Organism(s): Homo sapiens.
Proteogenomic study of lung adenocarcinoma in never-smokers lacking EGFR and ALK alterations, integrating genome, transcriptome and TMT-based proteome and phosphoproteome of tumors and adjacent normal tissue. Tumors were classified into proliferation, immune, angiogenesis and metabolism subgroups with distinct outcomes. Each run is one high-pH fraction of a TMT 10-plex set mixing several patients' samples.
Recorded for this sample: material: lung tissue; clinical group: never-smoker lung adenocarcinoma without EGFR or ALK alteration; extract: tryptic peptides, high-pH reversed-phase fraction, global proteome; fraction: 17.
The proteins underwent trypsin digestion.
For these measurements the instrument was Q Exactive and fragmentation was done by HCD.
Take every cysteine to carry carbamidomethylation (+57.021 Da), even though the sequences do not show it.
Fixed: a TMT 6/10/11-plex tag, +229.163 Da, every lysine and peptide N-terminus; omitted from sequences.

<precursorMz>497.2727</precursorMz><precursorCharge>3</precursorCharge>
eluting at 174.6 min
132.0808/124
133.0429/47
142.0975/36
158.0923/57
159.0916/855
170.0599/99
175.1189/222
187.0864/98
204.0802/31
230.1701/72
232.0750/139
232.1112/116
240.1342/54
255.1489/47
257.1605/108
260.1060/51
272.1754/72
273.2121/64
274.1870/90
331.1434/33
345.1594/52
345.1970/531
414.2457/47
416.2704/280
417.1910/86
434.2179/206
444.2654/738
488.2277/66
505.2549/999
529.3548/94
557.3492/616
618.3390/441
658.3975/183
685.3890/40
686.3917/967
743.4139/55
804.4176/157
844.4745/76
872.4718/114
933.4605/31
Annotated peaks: 505.2549 y4; 686.3917 b4; 159.0916 immonium W; 444.2654 b2; 557.3492 b3; 345.1970 b1; 618.3390 y5; 416.2704 a2; 175.1189 y1; 434.2179 y3; 658.3975 a4; 804.4176 y6; 232.0750 int(AC); 232.1112 int(CV-CO); 872.4718 b5; 257.1605 y2-NH3; 529.3548 a3; 274.1870 y2; 417.1910 y3-NH3; 844.4745 a5; 230.1701 cleaved tag; 488.2277 y4-NH3; 158.0923 y1-NH3; 345.1594 int(IAC); 260.1060 int(CV); 133.0429 immonium C(cam); 331.1434 int(ACV); 204.0802 int(AC-CO); 933.4605 y7
ID: DVLEWIACVR, probability 99%
Modified residues: only the fixed ones
Molecular formula: C64[13C]4H109N16[15N]O18S
Monoisotopic mass: 1488.7962 Da
Precursor error: +0.1 ppm
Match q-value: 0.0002
Residues the ladder does not order: none